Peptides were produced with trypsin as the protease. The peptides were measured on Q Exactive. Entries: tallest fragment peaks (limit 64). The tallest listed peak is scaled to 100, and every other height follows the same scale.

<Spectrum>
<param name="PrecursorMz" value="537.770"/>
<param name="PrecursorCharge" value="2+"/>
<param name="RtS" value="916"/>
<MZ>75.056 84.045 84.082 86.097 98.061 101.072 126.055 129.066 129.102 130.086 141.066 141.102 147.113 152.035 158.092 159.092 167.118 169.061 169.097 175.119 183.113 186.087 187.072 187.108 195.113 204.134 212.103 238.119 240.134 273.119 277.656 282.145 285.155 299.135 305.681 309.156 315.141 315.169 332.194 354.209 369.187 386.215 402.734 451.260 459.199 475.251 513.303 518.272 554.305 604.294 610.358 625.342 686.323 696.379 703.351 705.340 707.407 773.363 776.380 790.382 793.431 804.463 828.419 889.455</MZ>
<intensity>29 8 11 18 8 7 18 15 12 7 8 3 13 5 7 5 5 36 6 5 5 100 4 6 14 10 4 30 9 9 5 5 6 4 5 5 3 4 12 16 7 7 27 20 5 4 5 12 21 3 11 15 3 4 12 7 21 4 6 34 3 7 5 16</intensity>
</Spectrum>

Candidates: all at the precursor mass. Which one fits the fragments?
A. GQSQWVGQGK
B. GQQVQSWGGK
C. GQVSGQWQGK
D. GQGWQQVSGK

GQVSGQWQGK, option C. Matching b and y ions: 7 for A, 4 for B, 9 for C and 4 for D.

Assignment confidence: confident
Fragment matches: 147.113 y1, 204.134 y2, 332.194 y3, 518.272 y4, 703.351 y6, 790.382 y7, 889.455 y8, 186.087 b2, 285.155 b3, 129.102 y1-H2O, 130.086 y1-NH3, 187.108 y2-NH3, 315.169 y3-NH3, 686.323 y6-NH3, 773.363 y7-NH3, 169.061 b2-NH3, 158.092 a2, 273.119 SGQ internal, 459.199 SGQW internal, 84.045 immonium Q-NH3, 84.082 immonium K-NH3, 101.072 immonium Q, 159.092 immonium W